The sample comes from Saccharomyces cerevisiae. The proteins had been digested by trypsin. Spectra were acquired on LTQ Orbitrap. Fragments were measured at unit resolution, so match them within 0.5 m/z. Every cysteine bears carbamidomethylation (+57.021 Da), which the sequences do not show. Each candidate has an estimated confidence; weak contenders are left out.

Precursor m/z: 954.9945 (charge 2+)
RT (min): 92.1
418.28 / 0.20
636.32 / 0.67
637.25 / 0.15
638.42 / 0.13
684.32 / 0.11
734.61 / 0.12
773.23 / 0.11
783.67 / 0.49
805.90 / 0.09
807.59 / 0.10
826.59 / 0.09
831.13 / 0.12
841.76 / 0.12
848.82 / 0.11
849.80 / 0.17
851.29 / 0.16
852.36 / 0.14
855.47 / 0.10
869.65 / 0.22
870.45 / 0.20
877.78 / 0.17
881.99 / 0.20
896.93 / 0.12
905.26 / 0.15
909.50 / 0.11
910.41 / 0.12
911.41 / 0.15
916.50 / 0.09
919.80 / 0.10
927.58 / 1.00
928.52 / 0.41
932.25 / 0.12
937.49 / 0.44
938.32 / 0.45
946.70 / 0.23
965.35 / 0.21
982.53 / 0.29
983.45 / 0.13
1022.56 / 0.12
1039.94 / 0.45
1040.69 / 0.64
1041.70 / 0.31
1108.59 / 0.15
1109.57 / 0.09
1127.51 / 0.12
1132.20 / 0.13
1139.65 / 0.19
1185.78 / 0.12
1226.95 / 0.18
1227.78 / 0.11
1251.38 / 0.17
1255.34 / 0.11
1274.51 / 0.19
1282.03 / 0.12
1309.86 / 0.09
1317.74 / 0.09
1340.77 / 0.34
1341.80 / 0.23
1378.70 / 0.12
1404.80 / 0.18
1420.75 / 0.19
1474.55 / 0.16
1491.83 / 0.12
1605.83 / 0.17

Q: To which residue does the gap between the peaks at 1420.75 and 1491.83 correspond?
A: The gap equals 71.08 and corresponds to alanine (A), which has a residue mass of 71.04.

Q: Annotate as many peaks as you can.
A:
ion	m/z
y3+	418.28
y5+	636.32
y6+	783.67
y8+	927.58
y9+	1040.69
y10+	1139.65
y11+	1226.95
y12+	1340.77
b8+	869.65
b9+	982.53
b13+	1420.75
b14+	1491.83
b15+	1605.83
y8-H2O+	909.50
y8-NH3+	910.41
b11-H2O+	1108.59
b10-NH3+ or y9-H2O+	1022.56
y5+ M+1	637.25
y8+ M+1	928.52
b9+ M+1	983.45
y9+ M+1	1041.70
b11-H2O+ M+1	1109.57
y11+ M+1	1227.78
y12+ M+1	1341.80

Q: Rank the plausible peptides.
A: VIEQVNSVIGSFFANER [99%]